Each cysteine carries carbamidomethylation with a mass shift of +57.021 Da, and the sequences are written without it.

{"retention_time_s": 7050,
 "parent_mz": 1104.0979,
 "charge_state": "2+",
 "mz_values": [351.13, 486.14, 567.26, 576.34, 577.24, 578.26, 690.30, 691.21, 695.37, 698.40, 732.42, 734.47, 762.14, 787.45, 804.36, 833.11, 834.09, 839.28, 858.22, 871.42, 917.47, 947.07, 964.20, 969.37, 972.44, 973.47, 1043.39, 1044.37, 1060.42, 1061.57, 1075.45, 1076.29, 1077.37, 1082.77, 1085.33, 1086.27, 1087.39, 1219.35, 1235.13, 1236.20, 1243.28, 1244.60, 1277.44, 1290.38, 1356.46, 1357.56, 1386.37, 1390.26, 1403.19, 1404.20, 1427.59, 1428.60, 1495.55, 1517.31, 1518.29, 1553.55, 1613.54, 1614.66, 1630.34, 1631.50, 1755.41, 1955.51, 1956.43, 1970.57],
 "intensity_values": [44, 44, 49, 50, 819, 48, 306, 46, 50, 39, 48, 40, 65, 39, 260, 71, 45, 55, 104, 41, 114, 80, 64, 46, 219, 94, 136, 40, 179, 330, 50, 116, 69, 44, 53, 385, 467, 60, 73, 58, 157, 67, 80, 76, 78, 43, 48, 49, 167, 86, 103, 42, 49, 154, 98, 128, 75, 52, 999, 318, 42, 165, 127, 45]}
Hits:
#1 DVLNLVYLCEALNLPEVAR(+6) (0.99)
Modified residues: a heavy SILAC label on R19
Theoretical neutral mass: 2206.1763 Da
Error: +2.2 ppm
Matched intensity: 25%
Bond coverage: 8 of 18
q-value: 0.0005
Species: Mus musculus
Residues the ladder does not order: D1-V6, Y7-L8, C9-E10, P15-E16, V17-R19
Fragment annotation: 351.13 y(3), 577.24 y(5), 690.30 y(6), 804.36 y(7), 917.47 y(8), 1277.44 y(11), 1553.55 y(13), 1219.35 b(10), 1290.38 b(11), 787.45 y(7)-NH3, 578.26 y(5) iso1, 691.21 y(6) iso1

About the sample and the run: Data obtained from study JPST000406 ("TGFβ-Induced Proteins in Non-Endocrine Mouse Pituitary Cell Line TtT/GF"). The sample derives from Mus musculus. The sample: strain: TtT/GF; material: cultured cells; silac mix: vehicle (light) and SB431542 TGFβ receptor I inhibitor (heavy); fraction: fraction 1. The peptides result from digestion with trypsin. Spectrometer: LTQ Orbitrap. Low-resolution MS/MS; allow 0.5 m/z on fragment masses.